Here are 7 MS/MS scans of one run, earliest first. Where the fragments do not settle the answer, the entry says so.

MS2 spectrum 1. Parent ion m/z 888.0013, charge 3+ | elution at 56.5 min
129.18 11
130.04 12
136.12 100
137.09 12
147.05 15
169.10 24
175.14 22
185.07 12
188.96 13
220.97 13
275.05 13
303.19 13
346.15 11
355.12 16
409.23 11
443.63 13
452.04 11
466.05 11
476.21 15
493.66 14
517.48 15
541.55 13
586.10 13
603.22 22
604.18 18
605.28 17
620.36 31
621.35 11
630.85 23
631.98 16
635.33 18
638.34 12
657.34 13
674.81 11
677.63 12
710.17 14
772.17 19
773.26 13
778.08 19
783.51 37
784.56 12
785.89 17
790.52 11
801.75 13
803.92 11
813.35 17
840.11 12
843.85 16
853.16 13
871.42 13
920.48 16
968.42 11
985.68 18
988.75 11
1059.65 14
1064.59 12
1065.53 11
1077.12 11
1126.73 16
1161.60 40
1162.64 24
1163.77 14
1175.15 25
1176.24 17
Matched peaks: 175.14 is y1 +R, 303.19 is y2 +Q, 603.22 is y4 +HY, 783.51 is y19-H2O³⁺, 635.33 is b10²⁺ or b5-H2O, 136.12 is imm Y
Hits:
* ES(ph)PVC(cam)ERDESDEDNDSDHYQR: 0.60
* ESPVC(cam)ERDES(ph)DEDNDSDHYQR: 0.20
* ESPVC(cam)ERDESDEDNDS(ph)DHYQR: 0.10

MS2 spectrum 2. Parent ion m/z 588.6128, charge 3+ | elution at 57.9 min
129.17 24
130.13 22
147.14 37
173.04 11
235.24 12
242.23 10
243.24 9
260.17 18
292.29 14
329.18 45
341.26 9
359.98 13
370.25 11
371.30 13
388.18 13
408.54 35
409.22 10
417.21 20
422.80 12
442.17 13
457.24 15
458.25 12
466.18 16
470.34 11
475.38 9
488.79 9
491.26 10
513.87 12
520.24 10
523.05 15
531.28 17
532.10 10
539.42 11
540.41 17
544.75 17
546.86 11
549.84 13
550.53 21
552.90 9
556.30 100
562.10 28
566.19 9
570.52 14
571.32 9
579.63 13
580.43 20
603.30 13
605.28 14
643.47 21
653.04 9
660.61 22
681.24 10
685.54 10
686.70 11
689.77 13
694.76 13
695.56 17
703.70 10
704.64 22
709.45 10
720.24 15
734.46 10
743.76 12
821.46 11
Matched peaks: 147.14 is y1 +K, 260.17 is y2 +L, 605.28 is y6, 720.24 is y7 +D, 681.24 is b5, 341.26 is b5²⁺, 422.80 is b6²⁺ +Y, 466.18 is b7²⁺ +S, 523.05 is b8²⁺ +L, 580.43 is b9²⁺ +D, 709.45 is b12²⁺ +GSN, 329.18 is y3-H2O, 235.24 is b4-H3PO4²⁺, 292.29 is b5-H3PO4²⁺, 603.30 is b11-H3PO4²⁺, 129.17 is a1 or y1-H2O, 417.21 is y8²⁺ or b7-H3PO4²⁺, 531.28 is b9-H3PO4²⁺ or y5-NH3, 556.30 is prec-H3PO4³⁺
Hits:
* RRSS(ph)NYSLDGSNSLK: 0.50
* RRS(ph)SNYSLDGSNSLK: 0.45

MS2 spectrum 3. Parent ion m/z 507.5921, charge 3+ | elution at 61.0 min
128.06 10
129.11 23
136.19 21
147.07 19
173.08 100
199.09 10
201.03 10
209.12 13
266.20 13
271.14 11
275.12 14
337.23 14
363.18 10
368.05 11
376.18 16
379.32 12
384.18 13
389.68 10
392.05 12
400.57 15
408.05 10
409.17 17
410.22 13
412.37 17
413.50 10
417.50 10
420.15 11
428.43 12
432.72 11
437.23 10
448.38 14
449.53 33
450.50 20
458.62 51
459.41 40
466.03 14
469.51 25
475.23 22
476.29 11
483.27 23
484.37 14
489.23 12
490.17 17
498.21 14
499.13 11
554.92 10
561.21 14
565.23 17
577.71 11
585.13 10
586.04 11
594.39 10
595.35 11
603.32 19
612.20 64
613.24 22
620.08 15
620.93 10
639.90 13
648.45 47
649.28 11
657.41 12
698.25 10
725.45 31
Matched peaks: 147.07 is y1 +K, 275.12 is y2 +K, 412.37 is y3 +H, 483.27 is y4 +A, 612.20 is y5 +E, 725.45 is y6 +L, 363.18 is y6²⁺, 368.05 is b3 +S(ph)IS, 384.18 is b4-H3PO4, 475.23 is prec-H3PO4³⁺, 613.24 is y5 iso1
Hits:
* S(ph)ISNSNLLEAHKK: 0.50
* SIS(ph)NSNLLEAHKK: 0.45

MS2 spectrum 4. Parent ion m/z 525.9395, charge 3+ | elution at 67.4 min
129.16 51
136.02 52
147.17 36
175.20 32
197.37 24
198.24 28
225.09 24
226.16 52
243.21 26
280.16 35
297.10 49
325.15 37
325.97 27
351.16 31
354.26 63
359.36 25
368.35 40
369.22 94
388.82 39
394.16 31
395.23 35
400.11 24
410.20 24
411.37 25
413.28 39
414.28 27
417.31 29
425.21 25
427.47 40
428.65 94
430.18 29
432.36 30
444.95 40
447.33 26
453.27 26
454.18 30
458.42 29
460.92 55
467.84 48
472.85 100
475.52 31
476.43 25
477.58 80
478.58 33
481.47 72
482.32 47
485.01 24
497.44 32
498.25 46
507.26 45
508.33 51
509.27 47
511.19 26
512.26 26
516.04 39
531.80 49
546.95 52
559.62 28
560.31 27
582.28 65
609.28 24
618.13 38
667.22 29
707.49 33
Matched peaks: 175.20 is y1 +R, 369.22 is y3 +PP, 707.49 is y6 +PKL, 531.80 is y9²⁺ +STS(ph), 582.28 is y10²⁺ +T, 618.13 is y11²⁺ +A, 667.22 is y12²⁺ +V, 243.21 is b2 +QN, 413.28 is b4 +VA, 225.09 is b2-H2O
Hits:
* QNVATSTS(ph)PKLPPR: 0.85
* QNVATST(ph)SPKLPPR: 0.05
* QNVATS(ph)TSPKLPPR: 0.05
Modifications: phosphorylation on S8
Mass error: +9.4 ppm
Share of listed intensity explained: 17%

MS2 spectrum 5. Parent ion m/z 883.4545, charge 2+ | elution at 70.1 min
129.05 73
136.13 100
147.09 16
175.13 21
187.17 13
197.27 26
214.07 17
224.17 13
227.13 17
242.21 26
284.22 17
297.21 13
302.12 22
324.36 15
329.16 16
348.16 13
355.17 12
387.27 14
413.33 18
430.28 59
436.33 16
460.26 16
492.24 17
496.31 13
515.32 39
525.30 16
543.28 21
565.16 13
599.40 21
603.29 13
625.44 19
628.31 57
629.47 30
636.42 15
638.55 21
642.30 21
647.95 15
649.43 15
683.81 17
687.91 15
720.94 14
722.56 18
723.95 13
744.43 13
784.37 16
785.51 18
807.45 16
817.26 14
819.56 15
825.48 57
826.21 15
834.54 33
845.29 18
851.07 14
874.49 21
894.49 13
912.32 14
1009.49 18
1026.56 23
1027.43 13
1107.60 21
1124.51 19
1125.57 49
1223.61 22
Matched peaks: 175.13 is y1 +R, 628.31 is y6, 1124.51 is y10, 1223.61 is y11 +V, 819.56 is y15²⁺, 242.21 is b2 +KL, 329.16 is b3 +S, 543.28 is b5 +TI, 642.30 is b6 +V, 784.37 is y8-H3PO4, 1026.56 is y10-H3PO4, 1125.57 is y11-H3PO4, 224.17 is b2-H2O, 413.33 is b4-NH3, 525.30 is b5-H2O, 625.44 is b6-NH3, 515.32 is a5, 430.28 is y4 or b4, 834.54 is prec-H3PO4²⁺, 874.49 is prec-H2O²⁺, 629.47 is y6 iso1, 1027.43 is y10-H3PO4 iso1
Hits:
* KLSTIVNQSS(ph)PTPASR: 0.85
* KLSTIVNQS(ph)SPTPASR: 0.10
Modifications: phosphorylation on S10
Mass error: +9.8 ppm
Share of listed intensity explained: 40%

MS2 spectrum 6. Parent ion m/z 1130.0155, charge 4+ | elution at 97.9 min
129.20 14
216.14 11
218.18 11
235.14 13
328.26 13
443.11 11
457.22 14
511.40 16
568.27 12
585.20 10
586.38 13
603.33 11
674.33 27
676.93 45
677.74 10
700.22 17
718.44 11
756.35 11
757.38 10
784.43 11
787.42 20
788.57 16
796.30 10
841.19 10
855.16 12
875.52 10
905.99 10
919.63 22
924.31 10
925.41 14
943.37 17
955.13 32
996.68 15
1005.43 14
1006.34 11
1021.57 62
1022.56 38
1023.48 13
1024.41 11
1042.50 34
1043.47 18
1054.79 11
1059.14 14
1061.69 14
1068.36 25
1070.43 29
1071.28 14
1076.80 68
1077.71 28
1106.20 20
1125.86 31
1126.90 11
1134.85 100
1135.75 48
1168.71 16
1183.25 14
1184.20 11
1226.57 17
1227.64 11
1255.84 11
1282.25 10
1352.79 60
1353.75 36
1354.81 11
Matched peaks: 218.18 is y2 +AK, 603.33 is y5 +QEQ, 674.33 is y6 +A, 787.42 is y7 +L, 1021.57 is y9 +PH, 511.40 is y9²⁺, 1168.71 is y10 +F, 1352.79 is y12 +PS, 676.93 is y12²⁺, 784.43 is y14²⁺ +NT, 1076.80 is y20²⁺, 129.20 is y1-H2O, 328.26 is y3-H2O, 700.22 is b6-H3PO4, 943.37 is b8-H3PO4, 1042.50 is b9-H3PO4, 919.63 is b16-H3PO4²⁺, 955.13 is b17-H3PO4²⁺, 1005.43 is b18-H3PO4²⁺, 1134.85 is b20-H3PO4²⁺, 457.22 is b4-H3PO4 or y4-H2O, 855.16 is b15-H3PO4²⁺ or b23-H3PO4³⁺, 1183.25 is b21-H3PO4²⁺ or b20²⁺, 1282.25 is b23-H3PO4²⁺ or b34³⁺, 1125.86 is prec-H2O⁴⁺, 1022.56 is y9 iso1, 1043.47 is b9-H3PO4 iso1, 1353.75 is y12 iso1
Hits:
* (ac)-S(ph)DTEKDKDVPMVDSHEATEEPPTTSTNTPSFPHLAQEQAK: 0.50
* (ac)-SDT(ph)EKDKDVPMVDSHEATEEPPTTSTNTPSFPHLAQEQAK: 0.45

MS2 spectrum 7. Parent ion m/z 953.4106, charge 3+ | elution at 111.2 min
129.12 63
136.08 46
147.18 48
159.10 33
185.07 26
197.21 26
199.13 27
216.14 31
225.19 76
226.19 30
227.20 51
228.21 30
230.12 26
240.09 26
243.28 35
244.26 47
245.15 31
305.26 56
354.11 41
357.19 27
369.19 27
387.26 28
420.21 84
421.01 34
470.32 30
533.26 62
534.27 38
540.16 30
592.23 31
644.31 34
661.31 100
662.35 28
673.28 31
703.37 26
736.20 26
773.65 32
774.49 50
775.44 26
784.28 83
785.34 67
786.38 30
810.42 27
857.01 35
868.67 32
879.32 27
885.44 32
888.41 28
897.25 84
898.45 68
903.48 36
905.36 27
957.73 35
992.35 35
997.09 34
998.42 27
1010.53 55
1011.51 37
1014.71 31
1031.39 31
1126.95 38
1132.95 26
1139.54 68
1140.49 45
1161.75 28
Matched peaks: 147.18 is y1 +K, 305.26 is y3 +AS, 420.21 is y4 +D, 533.26 is y5 +I, 661.31 is y6 +Q, 774.49 is y7 +I, 903.48 is y8 +E, 1031.39 is y9 +Q, 225.19 is b2 +SH, 354.11 is b3 +E, 540.16 is b5 +GE, 784.28 is b7 +ED, 897.25 is b8 +L, 1010.53 is b9 +L, 1139.54 is b10 +E, 129.12 is y1-H2O, 879.32 is b8-H2O, 905.36 is b15-H2O²⁺, 197.21 is a2, 136.08 is imm Y, 662.35 is y6 iso1, 775.44 is y7 iso1, 1011.51 is b9 iso1, 1140.49 is b10 iso1
Hits:
* SHEGEEDLLEYS(ph)DNEQEIQIDASK: 0.80
* SHEGEEDLLEY(ph)SDNEQEIQIDASK: 0.15

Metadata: The sample analysed here came from Saccharomyces cerevisiae. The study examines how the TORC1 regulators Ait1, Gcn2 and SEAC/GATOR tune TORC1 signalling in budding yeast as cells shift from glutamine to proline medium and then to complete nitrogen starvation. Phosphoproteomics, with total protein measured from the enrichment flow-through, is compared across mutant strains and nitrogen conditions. The sample was digested using trypsin. MS instrument: Orbitrap Fusion Lumos. Low-resolution MS/MS; allow 0.5 m/z on fragment masses.